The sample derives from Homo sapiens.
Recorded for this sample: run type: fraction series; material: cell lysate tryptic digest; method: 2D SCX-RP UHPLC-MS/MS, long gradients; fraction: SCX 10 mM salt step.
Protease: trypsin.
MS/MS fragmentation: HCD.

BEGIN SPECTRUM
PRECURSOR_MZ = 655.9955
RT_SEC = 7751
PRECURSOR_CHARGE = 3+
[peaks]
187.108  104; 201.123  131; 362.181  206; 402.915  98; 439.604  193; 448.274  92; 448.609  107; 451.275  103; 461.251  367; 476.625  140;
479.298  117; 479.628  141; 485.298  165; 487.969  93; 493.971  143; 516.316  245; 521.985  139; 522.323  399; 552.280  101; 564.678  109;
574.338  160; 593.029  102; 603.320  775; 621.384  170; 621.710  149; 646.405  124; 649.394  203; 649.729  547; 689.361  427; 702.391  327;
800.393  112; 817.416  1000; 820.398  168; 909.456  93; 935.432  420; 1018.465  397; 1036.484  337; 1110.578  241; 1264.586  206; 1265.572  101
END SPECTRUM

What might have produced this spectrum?
[Gln->pyro-Glu]-QIHVIDMDTIDVSNLNR
Conf.: 99%

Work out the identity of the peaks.
internal VS at 187.108, b3 at 362.181, b4 at 461.251, b5 at 574.338, y5 at 603.320, b6 at 689.361, y6 at 702.391, y7-NH3 at 800.393, y7 at 817.416, b7 at 820.398, b8 at 935.432, b9-H2O at 1018.465, b9 at 1036.484, b11 at 1264.586

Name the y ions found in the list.
y5, y6 and y7.

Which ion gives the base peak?
The annotation at m/z 817.416 is y7, which stands for the last 7 residues (DVSNLNR), charge 1+.